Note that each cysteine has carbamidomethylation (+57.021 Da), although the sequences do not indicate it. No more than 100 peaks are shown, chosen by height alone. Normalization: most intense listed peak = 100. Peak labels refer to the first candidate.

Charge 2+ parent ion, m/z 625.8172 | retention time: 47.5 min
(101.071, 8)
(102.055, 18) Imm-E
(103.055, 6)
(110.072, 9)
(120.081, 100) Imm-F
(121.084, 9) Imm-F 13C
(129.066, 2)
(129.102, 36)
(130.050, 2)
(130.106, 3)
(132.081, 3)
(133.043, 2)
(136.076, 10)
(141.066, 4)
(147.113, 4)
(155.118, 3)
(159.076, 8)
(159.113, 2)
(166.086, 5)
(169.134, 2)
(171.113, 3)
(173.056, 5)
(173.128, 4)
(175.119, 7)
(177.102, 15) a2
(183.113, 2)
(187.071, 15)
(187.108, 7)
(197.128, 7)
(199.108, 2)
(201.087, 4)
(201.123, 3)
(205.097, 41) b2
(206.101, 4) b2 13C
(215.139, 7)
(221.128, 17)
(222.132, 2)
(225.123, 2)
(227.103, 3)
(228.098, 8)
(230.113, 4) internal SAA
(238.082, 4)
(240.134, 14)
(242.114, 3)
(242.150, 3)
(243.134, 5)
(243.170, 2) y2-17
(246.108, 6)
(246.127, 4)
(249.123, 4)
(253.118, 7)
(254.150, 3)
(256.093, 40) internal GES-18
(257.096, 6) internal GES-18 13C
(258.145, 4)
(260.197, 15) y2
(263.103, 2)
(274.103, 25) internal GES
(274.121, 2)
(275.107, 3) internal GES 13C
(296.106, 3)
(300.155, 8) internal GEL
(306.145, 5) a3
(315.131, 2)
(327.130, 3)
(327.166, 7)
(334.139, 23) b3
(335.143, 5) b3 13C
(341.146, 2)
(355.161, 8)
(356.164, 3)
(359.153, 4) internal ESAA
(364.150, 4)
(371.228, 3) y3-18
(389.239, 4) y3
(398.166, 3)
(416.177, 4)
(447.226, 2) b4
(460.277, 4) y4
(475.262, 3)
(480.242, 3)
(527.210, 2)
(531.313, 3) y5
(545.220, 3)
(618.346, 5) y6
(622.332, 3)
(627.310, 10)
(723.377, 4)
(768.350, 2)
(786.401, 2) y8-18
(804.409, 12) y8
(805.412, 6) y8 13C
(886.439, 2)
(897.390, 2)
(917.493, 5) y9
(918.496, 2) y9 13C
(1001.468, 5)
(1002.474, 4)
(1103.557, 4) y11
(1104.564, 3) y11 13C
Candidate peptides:
- FGELGESAAEKL (prob. 0.99)
Monoisotopic mass: 1249.6190 Da; Matched intensity: 52%; Neutral mass: 1249.620 Da

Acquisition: The biological material was derived from Synechococcus elongatus PCC 7942 = FACHB-805. Conditions of this sample: strain: PCC 7942; material: isolated thylakoid membranes; genotype: wild type; medium: BG11; treatment: growth light (40 µmol photons m-2 s-1); time: 14 days. The proteins had been digested by trypsin. Instrument for these spectra: Q Exactive.